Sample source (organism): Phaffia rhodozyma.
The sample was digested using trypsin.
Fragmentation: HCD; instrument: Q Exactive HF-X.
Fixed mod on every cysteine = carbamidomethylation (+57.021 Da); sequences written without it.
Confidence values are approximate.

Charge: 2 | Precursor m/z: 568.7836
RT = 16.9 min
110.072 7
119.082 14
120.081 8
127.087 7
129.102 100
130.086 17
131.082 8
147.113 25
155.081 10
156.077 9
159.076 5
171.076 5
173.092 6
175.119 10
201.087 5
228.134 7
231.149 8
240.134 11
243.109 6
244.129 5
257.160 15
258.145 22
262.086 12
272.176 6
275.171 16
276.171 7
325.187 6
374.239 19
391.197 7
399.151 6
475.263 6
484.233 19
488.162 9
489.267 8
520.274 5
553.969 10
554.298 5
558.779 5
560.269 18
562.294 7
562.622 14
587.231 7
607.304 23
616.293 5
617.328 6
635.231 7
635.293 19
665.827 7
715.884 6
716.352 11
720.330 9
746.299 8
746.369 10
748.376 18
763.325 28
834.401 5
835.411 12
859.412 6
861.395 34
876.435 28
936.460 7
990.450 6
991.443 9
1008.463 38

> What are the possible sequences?
1) KFDEQDVQK (almost certain)

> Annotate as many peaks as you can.
- F immonium, 120.081
- y(1)-H2O, 129.102
- y(1)-NH3, 130.086
- y(1), 147.113
- y(2)-H2O, 257.160
- y(2)-NH3, 258.145
- y(2), 275.171
- b(2), 276.171
- y(3), 374.239
- b(3), 391.197
- int(DEQD), 488.162
- y(4), 489.267
- prec-NH3++, 560.269
- y(5), 617.328
- b(6)-NH3, 746.299
- y(6), 746.369
- b(6), 763.325
- y(7), 861.395
- b(8), 990.450
- y(8)-NH3, 991.443
- y(8), 1008.463
Likely interfering peptide: TCQLCQTAR, charge 2, m/z 569.26; its peaks: y(1) 175.119, b(2) 262.086, y(4) 475.263, y(5) 635.293, y(6) 748.376, y(7) 876.435